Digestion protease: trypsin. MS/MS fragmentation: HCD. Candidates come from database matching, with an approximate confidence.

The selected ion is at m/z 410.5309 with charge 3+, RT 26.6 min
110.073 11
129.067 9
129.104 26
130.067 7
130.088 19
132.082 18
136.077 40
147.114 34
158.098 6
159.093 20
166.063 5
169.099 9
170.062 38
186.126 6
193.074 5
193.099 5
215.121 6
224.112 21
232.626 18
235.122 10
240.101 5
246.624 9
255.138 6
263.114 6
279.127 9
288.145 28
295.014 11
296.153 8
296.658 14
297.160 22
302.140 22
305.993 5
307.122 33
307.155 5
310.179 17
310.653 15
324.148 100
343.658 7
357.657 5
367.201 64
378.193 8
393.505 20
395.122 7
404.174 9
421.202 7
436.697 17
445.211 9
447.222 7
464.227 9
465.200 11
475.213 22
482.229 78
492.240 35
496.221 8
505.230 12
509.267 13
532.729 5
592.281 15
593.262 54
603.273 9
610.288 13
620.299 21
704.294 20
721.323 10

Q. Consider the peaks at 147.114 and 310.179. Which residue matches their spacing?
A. The match is tyrosine (Y): gap 163.065, residue mass 163.063.

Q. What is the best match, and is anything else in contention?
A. WHPAQQN(deam)GYK
Confidence: firm, 99%

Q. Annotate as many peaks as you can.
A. 324.148: b2, 482.229: y4, 367.201: y3, 593.262: y5-NH3, 136.077: immonium Y, 492.240: b4, 147.114: y1, 129.104: y1-H2O, 297.160: internal-PAQ, 302.140: b5-NH3++, 620.299: b5, 159.093: immonium W, 130.088: y1-NH3, 310.179: y2, 310.653: b5++, 610.288: y5, 465.200: y4-NH3, 110.073: immonium H, 235.122: internal-HP, 721.323: y6-NH3, 603.273: b5-NH3, 246.624: b4++, 169.099: internal-PA, 445.211: y8-NH3++, 296.153: a2, 421.202: b3